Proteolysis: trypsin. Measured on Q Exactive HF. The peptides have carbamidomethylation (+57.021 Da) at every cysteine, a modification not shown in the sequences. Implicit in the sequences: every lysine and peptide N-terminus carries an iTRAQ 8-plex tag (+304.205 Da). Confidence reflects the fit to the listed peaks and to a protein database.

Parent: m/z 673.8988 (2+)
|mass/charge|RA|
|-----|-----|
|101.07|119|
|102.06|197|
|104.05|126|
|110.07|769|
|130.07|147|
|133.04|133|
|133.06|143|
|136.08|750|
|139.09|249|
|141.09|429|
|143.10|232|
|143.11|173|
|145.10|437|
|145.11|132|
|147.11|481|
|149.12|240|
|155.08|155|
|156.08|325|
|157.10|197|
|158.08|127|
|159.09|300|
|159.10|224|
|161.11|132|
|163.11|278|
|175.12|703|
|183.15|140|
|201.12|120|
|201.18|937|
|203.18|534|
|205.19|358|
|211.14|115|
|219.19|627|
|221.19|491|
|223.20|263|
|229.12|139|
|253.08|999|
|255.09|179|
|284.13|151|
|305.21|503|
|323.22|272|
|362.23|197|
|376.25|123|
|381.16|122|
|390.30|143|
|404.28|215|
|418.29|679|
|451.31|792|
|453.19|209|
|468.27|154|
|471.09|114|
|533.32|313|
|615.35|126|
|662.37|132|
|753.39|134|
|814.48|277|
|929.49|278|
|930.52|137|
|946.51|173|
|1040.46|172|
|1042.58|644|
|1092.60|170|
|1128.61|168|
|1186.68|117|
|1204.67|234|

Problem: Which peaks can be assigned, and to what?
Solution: y1 +R 175.12; y7 814.48; y8 +D 929.49; b1 +L 418.29; b2 +D 533.32; b3 +E 662.37; b6 +VGQ 946.51; b7-NH3 1042.58; a1 390.30; Imm-Q 101.07; Imm-E 102.06

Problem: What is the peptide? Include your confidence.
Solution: LDEVGQIIR
Probability correct: 98%

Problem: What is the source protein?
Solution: Putative von Willebrand factor A domain-containing protein 8-like (C7M84_009766, A0A423T5U1), residues 1150 to 1158.

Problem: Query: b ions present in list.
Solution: b1, b2, b3 and b6.